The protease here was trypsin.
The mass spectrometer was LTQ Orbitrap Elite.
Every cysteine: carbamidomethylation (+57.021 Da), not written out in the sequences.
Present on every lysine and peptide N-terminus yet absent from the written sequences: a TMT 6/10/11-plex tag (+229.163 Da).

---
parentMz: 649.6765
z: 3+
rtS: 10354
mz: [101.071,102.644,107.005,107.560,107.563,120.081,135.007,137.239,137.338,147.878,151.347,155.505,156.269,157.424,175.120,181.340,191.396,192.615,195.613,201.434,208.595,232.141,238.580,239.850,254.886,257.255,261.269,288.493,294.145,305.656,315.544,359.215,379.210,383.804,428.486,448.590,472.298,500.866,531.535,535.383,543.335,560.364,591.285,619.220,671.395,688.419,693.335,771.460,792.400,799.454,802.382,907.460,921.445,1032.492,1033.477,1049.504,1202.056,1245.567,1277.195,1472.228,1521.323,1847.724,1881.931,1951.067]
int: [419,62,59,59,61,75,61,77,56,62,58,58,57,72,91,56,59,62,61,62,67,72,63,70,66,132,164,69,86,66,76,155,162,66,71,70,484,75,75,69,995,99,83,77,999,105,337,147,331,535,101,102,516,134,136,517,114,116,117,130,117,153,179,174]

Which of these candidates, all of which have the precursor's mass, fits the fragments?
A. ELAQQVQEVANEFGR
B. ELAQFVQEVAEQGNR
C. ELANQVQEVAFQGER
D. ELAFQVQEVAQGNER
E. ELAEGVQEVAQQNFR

ELAQQVQEVANEFGR, listed as A. Count of matched b and y ions: 12 for A, 5 for B, 4 for C, 4 for D and 4 for E.

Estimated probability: 99%
Marked peaks: 101.071 Imm-Q, 120.081 Imm-F, 175.120 y1, 232.141 y2, 359.215 b1, 379.210 y3, 472.298 b2, 543.335 b3, 671.395 b4, 693.335 y6, 771.460 a5, 792.400 y7, 799.454 b5, 921.445 y8, 1049.504 y9